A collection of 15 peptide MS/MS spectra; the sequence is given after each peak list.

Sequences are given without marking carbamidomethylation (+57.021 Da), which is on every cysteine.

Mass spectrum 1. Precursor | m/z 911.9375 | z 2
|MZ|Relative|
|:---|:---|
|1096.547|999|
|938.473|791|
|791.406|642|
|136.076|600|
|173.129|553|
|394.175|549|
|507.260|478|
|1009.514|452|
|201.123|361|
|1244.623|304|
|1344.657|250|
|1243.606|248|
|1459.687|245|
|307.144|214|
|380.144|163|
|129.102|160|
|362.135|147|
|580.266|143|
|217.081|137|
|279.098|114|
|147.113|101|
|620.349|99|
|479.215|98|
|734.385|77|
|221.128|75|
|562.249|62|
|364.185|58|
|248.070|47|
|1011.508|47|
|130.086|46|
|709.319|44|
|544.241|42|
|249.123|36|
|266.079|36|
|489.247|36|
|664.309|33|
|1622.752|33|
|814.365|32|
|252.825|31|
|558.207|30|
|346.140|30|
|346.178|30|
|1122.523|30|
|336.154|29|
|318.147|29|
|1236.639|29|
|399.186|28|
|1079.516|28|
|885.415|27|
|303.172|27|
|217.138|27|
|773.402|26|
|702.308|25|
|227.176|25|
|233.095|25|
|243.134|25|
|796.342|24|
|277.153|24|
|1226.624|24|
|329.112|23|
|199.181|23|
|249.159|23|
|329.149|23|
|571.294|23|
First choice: SLYDTFSAFGNILSCK
Confidence: 0.99
Other possibilities: none
Cleavages seen: 14 of 15
Protein's organism: Nematostella vectensis
Peak labels:
y1-H2O: 129.102
y1-NH3: 130.086
imm(Y): 136.076
y1: 147.113
a2: 173.129
int(IL-CO): 199.181
b2: 201.123
int(DT): 217.081
int(TF-CO): 221.128
int(IL): 227.176
int(SC): 248.070
int(TF): 249.123
int(LY-CO): 249.159
int(LY): 277.153
int(YD): 279.098
y2: 307.144
int(TFS-H2O): 318.147
int(TFS): 336.154
b3-H2O: 346.178
int(YDT-H2O): 362.135
b3: 364.185
int(YDT): 380.144
y3: 394.175
b4: 479.215
y4-H2O: 489.247
y4: 507.260
b5-H2O: 562.249
b5: 580.266
y5: 620.349
b6-H2O: 709.319
y6: 734.385
y7-H2O: 773.402
y7: 791.406
b7-H2O: 796.342
b7: 814.365
y8: 938.473
y9: 1009.514
y10-NH3: 1079.516
y10: 1096.547
y11: 1243.606
y12: 1344.657
y13: 1459.687
y14: 1622.752

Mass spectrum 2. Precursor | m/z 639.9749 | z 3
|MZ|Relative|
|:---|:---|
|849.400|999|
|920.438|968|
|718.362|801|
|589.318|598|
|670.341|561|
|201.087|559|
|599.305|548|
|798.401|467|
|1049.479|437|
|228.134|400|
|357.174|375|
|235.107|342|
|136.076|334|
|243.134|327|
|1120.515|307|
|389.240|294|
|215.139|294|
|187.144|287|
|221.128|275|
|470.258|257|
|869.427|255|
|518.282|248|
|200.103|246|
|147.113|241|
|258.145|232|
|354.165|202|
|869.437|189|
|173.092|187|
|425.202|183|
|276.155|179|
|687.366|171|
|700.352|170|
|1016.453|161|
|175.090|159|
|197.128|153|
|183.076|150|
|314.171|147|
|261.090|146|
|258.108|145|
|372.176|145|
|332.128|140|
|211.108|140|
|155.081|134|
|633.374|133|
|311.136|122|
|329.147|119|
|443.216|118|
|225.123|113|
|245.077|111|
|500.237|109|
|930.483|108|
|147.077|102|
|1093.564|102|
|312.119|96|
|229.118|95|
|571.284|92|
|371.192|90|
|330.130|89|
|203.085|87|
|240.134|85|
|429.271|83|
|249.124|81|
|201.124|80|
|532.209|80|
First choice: VQELEAQAEAMEAELEK
Confidence: 0.99
Other possibilities: none
Cleavages seen: 15 of 16
Protein's organism: Nematostella vectensis
Peak labels:
y1: 147.113
int(EA-CO): 173.092
int(AM-CO): 175.090
int(EA-H2O): 183.076
int(AQ): 200.103
int(EA): 201.087
int(AM): 203.085
b2-NH3: 211.108
int(EL-CO): 215.139
int(EL-H2O): 225.123
b2: 228.134
int(EL): 243.134
int(QE): 258.108
y2-H2O: 258.145
int(ME): 261.090
y2: 276.155
int(EAQ-H2O): 311.136
int(EAE-H2O): 312.119
int(LEA): 314.171
int(EAQ): 329.147
int(EAE): 330.130
int(EAM): 332.128
int(ELE-H2O): 354.165
b3: 357.174
int(QEL): 371.192
int(ELE): 372.176
y3: 389.240
y7^2+: 425.202
int(ELEA): 443.216
b4: 470.258
int(QELE): 500.237
y4: 518.282
y5: 589.318
b5: 599.305
b6: 670.341
y6-H2O: 700.352
y6: 718.362
b7: 798.401
y7: 849.400
b8: 869.437
y8: 920.438
y9: 1049.479
y10: 1120.515

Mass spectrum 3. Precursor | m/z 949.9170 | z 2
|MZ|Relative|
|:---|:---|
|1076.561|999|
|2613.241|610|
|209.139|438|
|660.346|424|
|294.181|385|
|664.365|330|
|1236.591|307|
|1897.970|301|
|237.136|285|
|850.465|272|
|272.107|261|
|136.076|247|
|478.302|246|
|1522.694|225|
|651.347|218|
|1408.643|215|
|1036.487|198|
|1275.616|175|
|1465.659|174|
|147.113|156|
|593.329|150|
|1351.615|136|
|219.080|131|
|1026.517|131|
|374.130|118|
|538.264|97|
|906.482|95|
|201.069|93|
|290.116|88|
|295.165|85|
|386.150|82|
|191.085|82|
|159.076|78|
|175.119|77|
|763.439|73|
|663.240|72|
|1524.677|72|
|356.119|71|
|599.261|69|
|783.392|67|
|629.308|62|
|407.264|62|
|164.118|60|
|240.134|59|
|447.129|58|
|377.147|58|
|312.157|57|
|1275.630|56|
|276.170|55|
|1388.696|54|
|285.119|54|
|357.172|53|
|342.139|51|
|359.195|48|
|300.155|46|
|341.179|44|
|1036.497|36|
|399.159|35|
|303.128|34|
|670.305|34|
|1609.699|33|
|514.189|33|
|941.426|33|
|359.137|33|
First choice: MSASGGGDCPESVADAIFK
Confidence: 0.99
Other possibilities: none
Cleavages seen: 16 of 18
Protein's organism: Nematostella vectensis
Peak labels:
y1: 147.113
int(SA): 159.076
a2: 191.085
b2-H2O: 201.069
b2: 219.080
b3-H2O: 272.107
y2-H2O: 276.170
b3: 290.116
y2: 294.181
int(DAI): 300.155
int(SASG): 303.128
b4-H2O: 359.137
b4: 377.147
y3: 407.264
y4: 478.302
y5: 593.329
b8: 663.240
y6: 664.365
y7: 763.439
y8: 850.465
y10: 1076.561
y11: 1236.591
y12: 1351.615
y13: 1408.643
y14: 1465.659
y15: 1522.694

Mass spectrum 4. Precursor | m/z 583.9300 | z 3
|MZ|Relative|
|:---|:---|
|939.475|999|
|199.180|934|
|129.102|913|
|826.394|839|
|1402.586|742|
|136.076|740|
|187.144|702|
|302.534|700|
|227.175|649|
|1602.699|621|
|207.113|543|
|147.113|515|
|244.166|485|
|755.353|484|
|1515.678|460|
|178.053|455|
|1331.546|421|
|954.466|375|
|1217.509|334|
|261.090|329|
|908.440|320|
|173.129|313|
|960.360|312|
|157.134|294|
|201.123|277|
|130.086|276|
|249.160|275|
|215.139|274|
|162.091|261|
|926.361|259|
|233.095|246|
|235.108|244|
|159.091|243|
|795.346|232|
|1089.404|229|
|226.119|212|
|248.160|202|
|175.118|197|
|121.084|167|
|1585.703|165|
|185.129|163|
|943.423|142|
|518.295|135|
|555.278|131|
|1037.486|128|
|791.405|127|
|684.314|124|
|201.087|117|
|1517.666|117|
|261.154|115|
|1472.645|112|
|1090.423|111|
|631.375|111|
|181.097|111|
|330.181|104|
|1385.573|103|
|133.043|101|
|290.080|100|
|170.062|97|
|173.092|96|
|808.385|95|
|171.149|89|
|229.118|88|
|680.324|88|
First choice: FSLANKECCMNFTK
Confidence: 0.99
Other possibilities: none
Cleavages seen: 9 of 13
Protein's organism: Nematostella vectensis
Peak labels:
y1-H2O: 129.102
y1-NH3: 130.086
imm(C(cam)): 133.043
y1: 147.113
a2: 207.113
b2: 235.108
y2: 248.160
b3-H2O: 330.181
y7: 960.360
y8: 1089.404
y9: 1217.509
y10: 1331.546
y11-NH3: 1385.573
y11: 1402.586
y12: 1515.678
y13-NH3: 1585.703
y13: 1602.699

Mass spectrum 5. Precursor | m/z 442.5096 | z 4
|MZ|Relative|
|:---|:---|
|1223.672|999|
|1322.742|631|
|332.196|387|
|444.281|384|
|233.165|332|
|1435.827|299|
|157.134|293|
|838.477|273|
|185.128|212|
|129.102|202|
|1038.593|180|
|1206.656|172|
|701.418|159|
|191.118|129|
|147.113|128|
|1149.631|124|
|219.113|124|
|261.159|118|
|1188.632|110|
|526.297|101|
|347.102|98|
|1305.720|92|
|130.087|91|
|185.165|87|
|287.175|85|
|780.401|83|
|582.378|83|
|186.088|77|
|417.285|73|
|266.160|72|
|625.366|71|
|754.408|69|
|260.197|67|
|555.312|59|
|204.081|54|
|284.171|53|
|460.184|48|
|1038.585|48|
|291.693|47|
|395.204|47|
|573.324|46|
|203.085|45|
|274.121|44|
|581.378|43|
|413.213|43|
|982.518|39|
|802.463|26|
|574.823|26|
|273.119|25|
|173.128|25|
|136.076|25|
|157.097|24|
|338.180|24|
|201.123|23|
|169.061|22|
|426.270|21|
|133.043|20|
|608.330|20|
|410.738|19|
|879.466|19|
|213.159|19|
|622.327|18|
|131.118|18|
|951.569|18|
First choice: LAFLVGQSLHKEPSLK
Confidence: 0.99
Other possibilities: none
Cleavages seen: 12 of 15
Peak labels:
y1-H2O: 129.102
y1-NH3: 130.087
y1: 147.113
int(VG): 157.097
a2: 157.134
int(SL-CO): 173.128
b2: 185.128
int(LV-CO): 185.165
int(GQ): 186.088
int(AF-CO): 191.118
int(SL): 201.123
int(LV): 213.159
int(AF): 219.113
int(FL-CO): 233.165
y2: 260.197
int(FL): 261.159
int(HK): 266.160
int(GQS): 273.119
b3: 332.196
int(SLH): 338.180
int(HKE): 395.204
y7-H2O^2+: 410.738
y4-H2O: 426.270
y4: 444.281
y5-H2O: 555.312
y5: 573.324
y10-H2O^2+: 574.823
y6: 701.418
y7: 838.477
y8: 951.569
y9: 1038.593
y10-NH3: 1149.631
y11-NH3: 1206.656
y11: 1223.672
b12-H2O: 1305.720
y12: 1322.742
y13: 1435.827

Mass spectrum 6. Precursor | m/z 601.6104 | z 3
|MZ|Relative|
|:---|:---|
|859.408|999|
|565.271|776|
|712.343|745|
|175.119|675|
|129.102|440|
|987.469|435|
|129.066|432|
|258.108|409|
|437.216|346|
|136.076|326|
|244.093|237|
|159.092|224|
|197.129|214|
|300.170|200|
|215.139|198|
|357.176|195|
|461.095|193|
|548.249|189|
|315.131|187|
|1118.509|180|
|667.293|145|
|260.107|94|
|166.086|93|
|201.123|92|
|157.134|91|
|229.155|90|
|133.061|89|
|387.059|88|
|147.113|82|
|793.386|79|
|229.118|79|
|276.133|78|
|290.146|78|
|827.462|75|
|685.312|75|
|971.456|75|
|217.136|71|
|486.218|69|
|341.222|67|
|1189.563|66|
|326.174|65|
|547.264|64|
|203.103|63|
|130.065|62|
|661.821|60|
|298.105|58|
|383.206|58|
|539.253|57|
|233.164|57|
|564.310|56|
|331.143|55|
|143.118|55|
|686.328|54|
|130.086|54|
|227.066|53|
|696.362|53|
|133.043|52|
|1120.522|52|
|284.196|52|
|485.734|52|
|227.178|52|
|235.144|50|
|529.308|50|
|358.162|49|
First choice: GAELDQAMQFFQFDR
Confidence: 0.99
Other possibilities: none
Cleavages seen: 12 of 14
Protein's organism: Nematostella vectensis
Peak labels:
b2: 129.066
y1: 175.119
int(LD-CO): 201.123
int(LD): 229.118
int(DQ): 244.093
b3: 258.108
int(MQ): 260.107
int(QF): 276.133
y2: 290.146
int(DQA): 315.131
int(QAM): 331.143
int(LDQ): 357.176
int(ELD): 358.162
y3: 437.216
b5: 486.218
y4-H2O: 547.264
y4-NH3: 548.249
y4: 565.271
b7-H2O: 667.293
b7: 685.312
y5: 712.343
y6: 859.408
y7: 987.469
y8: 1118.509
y9: 1189.563

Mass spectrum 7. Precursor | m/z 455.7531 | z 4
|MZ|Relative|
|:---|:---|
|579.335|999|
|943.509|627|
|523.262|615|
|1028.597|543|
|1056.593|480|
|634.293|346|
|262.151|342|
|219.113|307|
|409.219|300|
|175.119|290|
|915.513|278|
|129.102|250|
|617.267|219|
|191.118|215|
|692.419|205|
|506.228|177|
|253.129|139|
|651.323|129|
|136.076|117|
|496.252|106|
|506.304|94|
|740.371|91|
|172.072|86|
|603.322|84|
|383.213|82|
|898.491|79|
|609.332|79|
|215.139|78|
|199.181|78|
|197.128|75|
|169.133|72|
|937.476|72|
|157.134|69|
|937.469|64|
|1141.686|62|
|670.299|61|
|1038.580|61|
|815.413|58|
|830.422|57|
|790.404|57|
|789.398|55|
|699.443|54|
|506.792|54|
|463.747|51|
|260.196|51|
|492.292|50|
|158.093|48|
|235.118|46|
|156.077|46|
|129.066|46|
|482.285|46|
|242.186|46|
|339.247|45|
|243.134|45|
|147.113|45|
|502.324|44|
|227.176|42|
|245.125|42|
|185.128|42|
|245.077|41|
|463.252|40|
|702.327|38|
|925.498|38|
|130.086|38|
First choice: KLSKEDELLLQNFSR
Confidence: 0.99
Other possibilities: none
Cleavages seen: 9 of 14
Protein's organism: Nematostella vectensis
Peak labels:
y1-NH3: 158.093
y1: 175.119
int(LL-CO): 199.181
int(EL-CO): 215.139
int(LL): 227.176
b2: 242.186
int(EL): 243.134
int(ED): 245.077
y2-NH3: 245.125
y4-H2O^2+: 253.129
y2: 262.151
y3: 409.219
b8-H2O^2+: 463.252
b8-NH3^2+: 463.747
y4: 523.262
y5-NH3: 634.293
y5: 651.323
b7: 830.422
a8: 915.513
b8-H2O: 925.498
b8: 943.509
a9: 1028.597
b9-H2O: 1038.580
b9: 1056.593

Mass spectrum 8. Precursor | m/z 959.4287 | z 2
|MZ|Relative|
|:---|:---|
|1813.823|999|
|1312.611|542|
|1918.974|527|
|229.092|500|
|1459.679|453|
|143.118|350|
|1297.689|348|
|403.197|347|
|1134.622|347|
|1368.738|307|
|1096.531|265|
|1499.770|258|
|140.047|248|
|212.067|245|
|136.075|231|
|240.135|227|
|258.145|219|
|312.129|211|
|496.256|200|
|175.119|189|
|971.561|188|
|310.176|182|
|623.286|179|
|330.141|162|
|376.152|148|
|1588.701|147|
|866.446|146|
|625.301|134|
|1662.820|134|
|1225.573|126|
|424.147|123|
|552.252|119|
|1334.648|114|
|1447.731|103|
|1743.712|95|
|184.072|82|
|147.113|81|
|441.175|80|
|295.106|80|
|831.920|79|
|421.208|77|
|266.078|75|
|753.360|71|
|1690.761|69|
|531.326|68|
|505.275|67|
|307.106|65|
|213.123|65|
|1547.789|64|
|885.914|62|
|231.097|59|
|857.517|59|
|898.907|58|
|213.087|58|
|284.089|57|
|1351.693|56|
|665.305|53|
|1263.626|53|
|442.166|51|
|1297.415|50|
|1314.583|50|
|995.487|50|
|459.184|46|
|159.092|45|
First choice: NNTEFSETELQEWYK
Confidence: 0.99
Other possibilities: none
Cleavages seen: 13 of 14
Protein's organism: Nematostella vectensis
Peak labels:
imm(Y): 136.075
y1: 147.113
imm(W): 159.092
b2-NH3: 212.067
b2: 229.092
y2: 310.176
b3-H2O: 312.129
b3: 330.141
b4-H2O: 441.175
b4: 459.184
y3: 496.256
y4: 625.301
y5: 753.360
y6: 866.446
y7: 995.487
y8: 1096.531
y9: 1225.573
y10: 1312.611
y11: 1459.679
y12: 1588.701

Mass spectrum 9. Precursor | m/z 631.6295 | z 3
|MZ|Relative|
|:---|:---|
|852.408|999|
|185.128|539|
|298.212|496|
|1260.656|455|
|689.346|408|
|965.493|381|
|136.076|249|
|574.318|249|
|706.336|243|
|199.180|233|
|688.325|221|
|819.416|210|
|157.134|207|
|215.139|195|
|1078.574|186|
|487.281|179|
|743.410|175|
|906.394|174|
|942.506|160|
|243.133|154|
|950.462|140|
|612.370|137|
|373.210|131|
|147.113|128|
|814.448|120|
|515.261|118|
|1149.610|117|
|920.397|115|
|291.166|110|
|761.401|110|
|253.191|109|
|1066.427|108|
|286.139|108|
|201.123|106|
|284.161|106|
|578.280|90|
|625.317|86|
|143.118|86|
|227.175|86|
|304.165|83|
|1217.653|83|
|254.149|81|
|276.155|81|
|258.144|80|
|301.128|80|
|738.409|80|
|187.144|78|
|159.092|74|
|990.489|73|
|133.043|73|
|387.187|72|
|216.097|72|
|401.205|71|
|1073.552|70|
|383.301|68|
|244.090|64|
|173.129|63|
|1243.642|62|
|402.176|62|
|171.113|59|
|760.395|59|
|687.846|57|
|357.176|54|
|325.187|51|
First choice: LEEVATLACSMSNNPEK
Confidence: 0.90
Other possibilities: none
Cleavages seen: 7 of 16
Protein's organism: Nematostella vectensis
Peak labels:
imm(C(cam)): 133.043
y1: 147.113
a2: 215.139
b2: 243.133
y2-H2O: 258.144
y2: 276.155
y3: 373.210
b6-H2O: 625.317
y6: 688.325
b7-H2O: 738.409
y8: 906.394
y9: 1066.427

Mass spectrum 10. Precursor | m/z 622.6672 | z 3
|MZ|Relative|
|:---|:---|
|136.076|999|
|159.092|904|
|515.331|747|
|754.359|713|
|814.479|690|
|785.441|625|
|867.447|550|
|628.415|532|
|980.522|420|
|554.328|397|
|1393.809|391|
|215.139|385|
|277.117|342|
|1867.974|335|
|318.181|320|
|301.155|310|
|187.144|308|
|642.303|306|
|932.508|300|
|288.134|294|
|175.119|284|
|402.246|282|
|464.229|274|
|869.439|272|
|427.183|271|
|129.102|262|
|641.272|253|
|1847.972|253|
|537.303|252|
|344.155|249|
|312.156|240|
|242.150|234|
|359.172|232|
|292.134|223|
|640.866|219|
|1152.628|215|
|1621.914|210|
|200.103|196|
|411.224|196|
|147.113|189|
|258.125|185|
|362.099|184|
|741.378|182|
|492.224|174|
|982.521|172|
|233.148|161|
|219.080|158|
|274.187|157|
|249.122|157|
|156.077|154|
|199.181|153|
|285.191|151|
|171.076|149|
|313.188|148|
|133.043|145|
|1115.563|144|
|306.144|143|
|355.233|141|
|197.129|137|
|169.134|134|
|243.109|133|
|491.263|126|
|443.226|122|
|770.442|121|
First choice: QSSDKLVQILLDDTYK
Confidence: 0.90
Other possibilities: none
Cleavages seen: 6 of 15
Protein's organism: Nematostella vectensis
Peak labels:
y1-H2O: 129.102
imm(Y): 136.076
y1: 147.113
int(QIL): 355.233
y3: 411.224
b9-H2O^2+: 491.263
y5: 641.272
b6-NH3: 642.303
b7-NH3: 741.378
y6: 754.359
y7: 867.447
b8-NH3: 869.439
y8: 980.522
b9-NH3: 982.521

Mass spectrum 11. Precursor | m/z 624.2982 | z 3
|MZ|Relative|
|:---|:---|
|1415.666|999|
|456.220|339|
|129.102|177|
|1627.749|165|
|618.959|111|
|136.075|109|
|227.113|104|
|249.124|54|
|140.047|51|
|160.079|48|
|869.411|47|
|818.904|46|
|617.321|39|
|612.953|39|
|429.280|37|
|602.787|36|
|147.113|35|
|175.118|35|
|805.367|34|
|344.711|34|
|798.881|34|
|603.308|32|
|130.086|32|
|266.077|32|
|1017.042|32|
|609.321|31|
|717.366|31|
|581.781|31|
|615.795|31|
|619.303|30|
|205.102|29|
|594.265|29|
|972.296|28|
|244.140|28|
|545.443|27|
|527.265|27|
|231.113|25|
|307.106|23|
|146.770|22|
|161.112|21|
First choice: SRPDPNPPREENGYSR
Confidence: 0.90
Other possibilities: none
Cleavages seen: 5 of 15
Protein's organism: Nematostella vectensis
Peak labels:
imm(Y): 136.075
y1: 175.118
b2-NH3: 227.113
b2: 244.140
b4: 456.220
y10^2+: 602.787
b14^2+: 805.367
y12: 1415.666
y14: 1627.749

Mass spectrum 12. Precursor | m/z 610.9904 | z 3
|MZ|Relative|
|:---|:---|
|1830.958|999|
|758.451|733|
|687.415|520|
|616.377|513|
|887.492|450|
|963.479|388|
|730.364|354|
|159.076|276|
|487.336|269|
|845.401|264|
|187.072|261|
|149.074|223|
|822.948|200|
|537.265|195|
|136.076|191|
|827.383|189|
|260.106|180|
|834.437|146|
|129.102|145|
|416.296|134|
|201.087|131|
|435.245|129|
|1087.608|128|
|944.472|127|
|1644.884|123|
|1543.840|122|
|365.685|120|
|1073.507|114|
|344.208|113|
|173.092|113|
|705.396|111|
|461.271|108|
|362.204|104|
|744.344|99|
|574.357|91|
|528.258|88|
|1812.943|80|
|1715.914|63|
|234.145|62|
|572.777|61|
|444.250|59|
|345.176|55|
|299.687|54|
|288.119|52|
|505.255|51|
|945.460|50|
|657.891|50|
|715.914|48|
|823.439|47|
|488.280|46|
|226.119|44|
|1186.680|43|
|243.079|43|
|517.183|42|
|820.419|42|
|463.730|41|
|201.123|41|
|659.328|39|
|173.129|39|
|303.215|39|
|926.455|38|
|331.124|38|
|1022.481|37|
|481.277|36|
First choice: DATNDKVTVEAAEAIRK
Confidence: 0.99
Other possibilities: none
Cleavages seen: 14 of 16
Protein's organism: Nematostella vectensis
Peak labels:
y1-H2O: 129.102
a2: 159.076
int(AT): 173.092
int(VT-CO): 173.129
b2: 187.072
int(EA): 201.087
int(VT): 201.123
b3: 288.119
y5-H2O^2+: 299.687
y2: 303.215
int(TND): 331.124
y6^2+: 344.208
y3: 416.296
y8-H2O^2+: 435.245
y8^2+: 444.250
b9-H2O^2+: 463.730
y4: 487.336
b5: 517.183
b10-H2O^2+: 528.258
b10^2+: 537.265
b11^2+: 572.777
y5: 616.377
y12^2+: 657.891
y6: 687.415
b7: 744.344
y7: 758.451
y15^2+: 822.948
b8-H2O: 827.383
b8: 845.401
y8: 887.492
b9-H2O: 926.455
b9: 944.472
b10: 1073.507
y10: 1087.608
y11: 1186.680
y14: 1543.840
y15: 1644.884
y16: 1715.914
precursor: 1830.958

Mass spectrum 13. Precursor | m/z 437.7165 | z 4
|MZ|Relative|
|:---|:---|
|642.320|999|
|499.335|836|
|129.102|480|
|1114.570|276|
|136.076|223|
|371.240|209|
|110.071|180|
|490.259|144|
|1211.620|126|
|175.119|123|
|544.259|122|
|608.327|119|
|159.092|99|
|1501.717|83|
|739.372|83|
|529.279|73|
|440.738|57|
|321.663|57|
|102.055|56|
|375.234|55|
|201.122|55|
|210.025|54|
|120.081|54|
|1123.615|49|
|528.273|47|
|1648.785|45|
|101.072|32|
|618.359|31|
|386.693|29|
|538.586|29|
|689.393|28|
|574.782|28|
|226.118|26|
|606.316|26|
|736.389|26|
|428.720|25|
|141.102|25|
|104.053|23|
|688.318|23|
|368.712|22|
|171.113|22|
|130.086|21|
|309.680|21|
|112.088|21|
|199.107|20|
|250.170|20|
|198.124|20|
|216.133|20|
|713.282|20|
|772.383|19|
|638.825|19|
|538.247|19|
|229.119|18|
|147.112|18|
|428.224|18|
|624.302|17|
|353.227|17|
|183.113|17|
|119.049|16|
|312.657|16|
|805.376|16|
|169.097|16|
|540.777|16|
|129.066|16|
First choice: VEENKDDQTAKDLSR
Confidence: 0.90
Other possibilities: none
Cleavages seen: 9 of 14
Protein's organism: Nematostella vectensis
Peak labels:
imm(Q): 101.072
imm(E): 102.055
imm(R-NH3): 112.088
y1: 175.119
a2: 201.122
b2: 229.119
y5^2+: 309.680
y3: 375.234
y4: 490.259
y10^2+: 574.782
y5: 618.359
y11^2+: 638.825
y6: 689.393
y13-H2O: 1501.717
y14: 1648.785

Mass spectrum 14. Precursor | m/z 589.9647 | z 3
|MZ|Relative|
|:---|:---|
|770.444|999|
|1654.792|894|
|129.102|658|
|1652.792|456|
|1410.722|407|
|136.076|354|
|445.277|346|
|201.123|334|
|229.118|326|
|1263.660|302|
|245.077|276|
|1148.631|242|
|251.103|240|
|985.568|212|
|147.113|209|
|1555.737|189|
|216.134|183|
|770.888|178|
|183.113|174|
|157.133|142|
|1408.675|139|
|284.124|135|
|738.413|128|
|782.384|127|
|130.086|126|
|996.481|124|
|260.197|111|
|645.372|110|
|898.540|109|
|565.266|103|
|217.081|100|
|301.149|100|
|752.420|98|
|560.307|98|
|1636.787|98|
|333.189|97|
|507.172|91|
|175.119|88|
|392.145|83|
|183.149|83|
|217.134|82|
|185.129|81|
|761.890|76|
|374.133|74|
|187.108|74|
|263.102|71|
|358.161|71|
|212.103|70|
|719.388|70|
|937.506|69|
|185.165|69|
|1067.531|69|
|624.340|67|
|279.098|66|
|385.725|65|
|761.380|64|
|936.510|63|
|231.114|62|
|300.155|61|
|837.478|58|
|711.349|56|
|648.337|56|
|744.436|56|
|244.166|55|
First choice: IDEFDYSKPLDGQIK
Confidence: 0.99
Other possibilities: none
Cleavages seen: 12 of 14
Protein's organism: Nematostella vectensis
Peak labels:
y1-H2O: 129.102
y1-NH3: 130.086
imm(Y): 136.076
y1: 147.113
a2: 201.123
int(SK): 216.134
int(DE-CO): 217.081
b2: 229.118
int(DE): 245.077
int(YS): 251.103
y2: 260.197
int(FD): 263.102
int(DY): 279.098
b3: 358.161
int(DEF-H2O): 374.133
y7^2+: 385.725
int(DEF): 392.145
y4: 445.277
int(DEFD): 507.172
y5: 560.307
int(PLDGQI): 624.340
y13-H2O^2+: 761.380
y7: 770.444
y8: 898.540
y9: 985.568
y10: 1148.631
y11: 1263.660
y12: 1410.722
y14-H2O: 1636.787
y14: 1654.792

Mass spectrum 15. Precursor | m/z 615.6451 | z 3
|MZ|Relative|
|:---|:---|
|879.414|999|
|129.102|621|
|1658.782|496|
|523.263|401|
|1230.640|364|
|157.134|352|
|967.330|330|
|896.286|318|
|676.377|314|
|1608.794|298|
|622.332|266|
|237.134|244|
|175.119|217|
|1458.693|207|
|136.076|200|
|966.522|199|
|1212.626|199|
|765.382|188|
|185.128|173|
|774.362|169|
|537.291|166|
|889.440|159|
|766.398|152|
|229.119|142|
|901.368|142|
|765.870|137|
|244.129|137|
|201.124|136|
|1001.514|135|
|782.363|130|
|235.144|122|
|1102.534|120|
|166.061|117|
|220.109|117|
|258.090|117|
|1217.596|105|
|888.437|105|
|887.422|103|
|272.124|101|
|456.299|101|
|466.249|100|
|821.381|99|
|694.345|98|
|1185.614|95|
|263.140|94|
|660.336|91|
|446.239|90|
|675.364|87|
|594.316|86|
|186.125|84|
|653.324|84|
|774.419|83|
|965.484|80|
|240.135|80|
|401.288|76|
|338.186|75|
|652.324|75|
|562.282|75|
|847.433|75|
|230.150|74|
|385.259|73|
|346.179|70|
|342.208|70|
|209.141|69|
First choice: VHLENVGAHDIVDGNQK
Confidence: 0.90
Other possibilities: none
Cleavages seen: 5 of 16
Protein's organism: Nematostella vectensis
Peak labels:
y1-H2O: 129.102
a2: 209.141
b2: 237.134
b4^2+: 240.135
y4: 446.239
y6: 660.336
y8: 888.437
b11: 1185.614
y15: 1608.794

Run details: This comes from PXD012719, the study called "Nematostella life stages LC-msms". Organism of origin: Nematostella vectensis. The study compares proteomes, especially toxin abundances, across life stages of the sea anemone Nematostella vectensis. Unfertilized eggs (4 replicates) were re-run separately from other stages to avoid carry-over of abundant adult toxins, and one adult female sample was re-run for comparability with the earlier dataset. Protease used: trypsin. MS used: Q Exactive. Fragments with a clear isotope pattern were recalculated as singly charged ions.